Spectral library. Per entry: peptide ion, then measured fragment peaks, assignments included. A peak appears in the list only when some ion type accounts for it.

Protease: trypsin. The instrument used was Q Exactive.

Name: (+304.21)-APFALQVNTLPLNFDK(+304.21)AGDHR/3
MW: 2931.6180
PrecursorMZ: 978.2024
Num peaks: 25
101.071 70 imm. Q
110.071 162 imm. H
175.119 284 y1
216.096 47 int(NT)
217.132 51 int(PF-CO)
242.148 59 int(LQ)
245.128 121 int(PF)
294.167 61 y2-H2O
312.177 999 y2
316.164 210 int(PFA)
348.250 102 a1
376.245 972 b1
429.247 67 int(PFAL)
494.280 65 y6^2+
555.262 28 y5
620.369 97 b3
625.330 58 y8^2+
656.375 60 int(PFALQV)
676.389 58 int(DK(+304.21)AG)
691.403 245 b4
804.487 106 b5
932.549 200 b6
987.559 157 y6
1031.609 57 b7
1249.652 107 y8
Confidence: 90%

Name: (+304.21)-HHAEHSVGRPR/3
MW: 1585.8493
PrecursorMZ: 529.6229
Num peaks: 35
110.072 999 imm. H
112.087 70 imm. R-NH3
157.109 99 y1-H2O
175.119 137 y1
181.109 54 int(HA-CO)
209.104 99 int(HA)
225.098 56 int(HS)
255.145 57 y2-NH3
272.172 147 y2
290.166 241 b2^2+
320.135 57 int(HAE-H2O)
325.686 83 b3^2+
338.145 66 int(HAE)
390.207 73 b4^2+
404.731 166 y7^2+
414.273 157 a1
442.267 363 b1
458.737 62 b5^2+
468.267 55 y4-NH3
469.254 51 y8^2+
493.247 53 b6-H2O^2+
504.771 93 y9^2+
523.620 105 parent-H2O^3+
551.332 68 a2
564.788 53 y10-NH3^2+
573.300 195 y10^2+
579.325 65 b2
650.361 73 b3
654.367 144 y6-NH3
671.392 128 y6
779.408 82 b4
791.426 86 y7-NH3
808.453 85 y7
920.462 69 y8-NH3
991.497 57 y9-NH3
Confidence: 99%